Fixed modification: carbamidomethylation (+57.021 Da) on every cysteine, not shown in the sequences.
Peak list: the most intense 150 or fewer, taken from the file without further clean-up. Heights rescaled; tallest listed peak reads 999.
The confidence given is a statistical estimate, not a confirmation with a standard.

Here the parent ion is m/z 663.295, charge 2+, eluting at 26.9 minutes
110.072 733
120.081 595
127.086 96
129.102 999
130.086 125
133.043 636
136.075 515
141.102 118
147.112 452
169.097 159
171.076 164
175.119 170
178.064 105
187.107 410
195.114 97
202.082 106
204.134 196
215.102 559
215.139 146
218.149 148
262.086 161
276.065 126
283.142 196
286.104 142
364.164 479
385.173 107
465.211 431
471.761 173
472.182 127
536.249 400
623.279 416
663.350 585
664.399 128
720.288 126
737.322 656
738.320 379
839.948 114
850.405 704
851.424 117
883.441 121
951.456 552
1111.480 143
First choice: VDCTLNSATCGK
Confidence: firm, 99%
Could also be: n/a
Modified residues: only the fixed ones; Elemental formula: C51H88N16O21S2; Calculated mass: 1324.5751 Da; Backbone bonds with an ion: 10 of 11; Protein match: Thioredoxin domain-containing protein (DPMN_183120, A0A9D4DIH0); Position in protein: 212-223; Precursor neutral mass: 1324.575 Da
Fragment ions: y1-H2O = 129.102 | y1-NH3 = 130.086 | imm C(cam) = 133.043 | y1 = 147.112 | a2 = 187.107 | int NS = 202.082 | y2 = 204.134 | b2 = 215.102 | int TL = 215.139 | int CT = 262.086 | int DC = 276.065 | y3 = 364.164 | y4 = 465.211 | y5 = 536.249 | y6 = 623.279 | y7 = 737.322 | y7 13C = 738.320 | y8 = 850.405 | y9 = 951.456 | y10 = 1111.480

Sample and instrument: The biological material was derived from Dreissena polymorpha. Protease for the digest: trypsin. These spectra were measured on Q Exactive.